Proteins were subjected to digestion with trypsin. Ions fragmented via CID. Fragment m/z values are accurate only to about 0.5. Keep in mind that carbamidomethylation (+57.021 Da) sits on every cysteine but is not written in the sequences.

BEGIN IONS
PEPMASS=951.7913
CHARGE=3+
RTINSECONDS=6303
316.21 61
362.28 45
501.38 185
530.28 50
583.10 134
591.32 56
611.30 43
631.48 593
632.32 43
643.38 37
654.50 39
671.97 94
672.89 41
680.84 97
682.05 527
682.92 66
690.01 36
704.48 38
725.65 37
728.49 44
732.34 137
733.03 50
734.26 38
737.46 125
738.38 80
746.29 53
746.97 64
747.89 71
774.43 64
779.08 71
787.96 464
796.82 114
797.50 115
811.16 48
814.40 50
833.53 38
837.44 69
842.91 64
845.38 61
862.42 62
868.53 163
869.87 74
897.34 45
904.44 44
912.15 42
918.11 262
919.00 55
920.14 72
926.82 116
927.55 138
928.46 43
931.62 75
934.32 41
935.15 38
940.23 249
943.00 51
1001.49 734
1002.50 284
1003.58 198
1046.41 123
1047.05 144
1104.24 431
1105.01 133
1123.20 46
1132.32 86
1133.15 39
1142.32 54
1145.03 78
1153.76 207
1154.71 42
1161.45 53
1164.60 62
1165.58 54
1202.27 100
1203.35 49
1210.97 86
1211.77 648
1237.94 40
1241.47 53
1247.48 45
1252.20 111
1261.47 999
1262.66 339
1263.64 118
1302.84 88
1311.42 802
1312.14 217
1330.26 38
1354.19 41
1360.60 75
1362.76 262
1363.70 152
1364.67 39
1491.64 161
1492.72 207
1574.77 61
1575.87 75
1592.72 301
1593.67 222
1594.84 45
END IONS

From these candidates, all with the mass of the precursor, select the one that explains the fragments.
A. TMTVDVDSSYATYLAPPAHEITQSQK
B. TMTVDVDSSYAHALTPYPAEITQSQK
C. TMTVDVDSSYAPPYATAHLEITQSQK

B - TMTVDVDSSYAHALTPYPAEITQSQK.

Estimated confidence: 0.99
Ion assignments:
362.28	y3
501.38	y9²⁺
530.28	b5-H2O
583.10	y10²⁺
591.32	y5
631.48	y11²⁺
680.84	b13-H2O²⁺
682.05	y12²⁺
690.01	b13²⁺
704.48	y6
737.46	b14-H2O²⁺
746.29	b14²⁺
787.96	b15-H2O²⁺
796.82	b15²⁺
845.38	b16²⁺
904.44	y8
918.11	b17-H2O²⁺ or y25³⁺
926.82	b17²⁺
1001.49	y9
1002.50	y9 M+1
1046.41	y19²⁺
1104.24	y20²⁺
1132.32	b21²⁺
1153.76	y21²⁺
1164.60	y10
1165.58	y10 M+1
1202.27	y22-H2O²⁺
1210.97	y22²⁺
1261.47	y11
1262.66	y11 M+1
1311.42	y24²⁺
1354.19	b25²⁺
1360.60	b13-H2O
1362.76	y12
1363.70	y12 M+1
1491.64	b14
1592.72	b15
1593.67	b15 M+1